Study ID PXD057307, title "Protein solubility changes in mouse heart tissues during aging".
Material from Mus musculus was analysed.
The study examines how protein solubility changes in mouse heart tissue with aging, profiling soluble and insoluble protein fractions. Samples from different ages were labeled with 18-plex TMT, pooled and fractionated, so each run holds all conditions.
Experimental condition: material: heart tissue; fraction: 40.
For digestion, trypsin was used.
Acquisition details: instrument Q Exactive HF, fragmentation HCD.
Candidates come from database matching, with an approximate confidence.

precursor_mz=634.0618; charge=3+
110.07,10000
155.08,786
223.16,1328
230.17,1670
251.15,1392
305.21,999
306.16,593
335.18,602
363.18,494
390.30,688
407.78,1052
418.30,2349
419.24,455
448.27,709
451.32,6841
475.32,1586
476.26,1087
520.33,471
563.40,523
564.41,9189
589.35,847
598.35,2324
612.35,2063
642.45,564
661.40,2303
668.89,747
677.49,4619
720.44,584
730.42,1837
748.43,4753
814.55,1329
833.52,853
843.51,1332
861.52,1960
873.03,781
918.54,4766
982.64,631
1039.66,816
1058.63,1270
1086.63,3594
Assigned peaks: 451.32 -> y(1) +K(+304.21); 564.41 -> y(2) +I; 677.49 -> y(3) +L; 814.55 -> y(4) +H; 407.78 -> y(4)^2+; 982.64 -> y(6) +PA; 1039.66 -> y(7) +G; 520.33 -> y(7)^2+; 418.30 -> b(1) +(+304.21)-L; 475.32 -> b(2) +G; 661.40 -> b(3) +W; 748.43 -> b(4) +S; 861.52 -> b(5) +I; 918.54 -> b(6) +G; 1086.63 -> b(8) +PA; 612.35 -> b(9)^2+ +H; 668.89 -> b(10)^2+ +L; 730.42 -> b(4)-H2O; 843.51 -> b(5)-H2O; 390.30 -> a(1); 720.44 -> a(4); 833.52 -> a(5); 1058.63 -> a(8); 155.08 -> internal GP; 223.16 -> internal HL-CO; 251.15 -> internal HL; 306.16 -> internal PAH; 363.18 -> internal GPAH; 419.24 -> internal PAHL; 110.07 -> imm H; 305.21 -> intact tag
Best match: (+304.21)-LGWSIGPAHLIK(+304.21)
P(correct): 99%
Runners-up: none
Modifications: a TMTpro tag on the N-terminus and a TMTpro tag on K12; Molecular formula: C78[13C]14H148N18[15N]4O20; Calculated mass: 1899.1591 Da; Precursor mass error: +2.3 ppm; Bond coverage: 10 of 11; Protein match: Kynurenine--oxoglutarate transaminase 3 (Kyat3, Q71RI9); Position in protein: 290-301; Neutral mass: 1899.164 Da